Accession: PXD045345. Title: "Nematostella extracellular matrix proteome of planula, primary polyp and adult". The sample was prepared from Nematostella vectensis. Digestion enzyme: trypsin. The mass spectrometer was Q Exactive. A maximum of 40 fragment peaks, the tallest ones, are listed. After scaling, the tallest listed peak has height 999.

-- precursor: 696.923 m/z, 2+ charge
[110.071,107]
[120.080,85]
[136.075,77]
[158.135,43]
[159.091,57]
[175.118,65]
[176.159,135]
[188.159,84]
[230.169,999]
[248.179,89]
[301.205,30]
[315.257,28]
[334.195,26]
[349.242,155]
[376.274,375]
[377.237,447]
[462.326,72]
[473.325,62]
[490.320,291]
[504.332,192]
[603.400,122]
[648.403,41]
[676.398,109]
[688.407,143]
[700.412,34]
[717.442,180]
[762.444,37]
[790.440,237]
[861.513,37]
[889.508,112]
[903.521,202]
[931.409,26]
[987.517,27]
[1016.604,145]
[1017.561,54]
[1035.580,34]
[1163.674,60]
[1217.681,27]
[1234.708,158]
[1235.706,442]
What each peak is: y1 +K(tmt) at 376.274; y2 +Q at 504.332; y3 +V at 603.400; y4 +N at 717.442; y5 +W at 903.521; y6 +L at 1016.604; b1 +(tmt)-F at 377.237; b2 +L at 490.320; b3 +W at 676.398; b4 +N at 790.440; b5 +V at 889.508; b6 +Q at 1017.561; y4-NH3 at 700.412; a1 at 349.242; a2 at 462.326; a3 at 648.403; a4 at 762.444; a5 at 861.513; parent-NH3++ at 688.407; imm(F) at 120.080; imm(W) at 159.091; intact tag at 230.169
Best match: (tmt)-FLWNVQK(tmt) - 99%
Elemental formula: C62[13C]8H107N13[15N]2O14 | Calculated monoisotopic mass: 1391.8331 Da | Matched intensity: 73% | Bonds covered: 6 of 6 | Organism: Nematostella vectensis | Observed mass: 1391.831 Da | Residues whose order the peaks leave open: none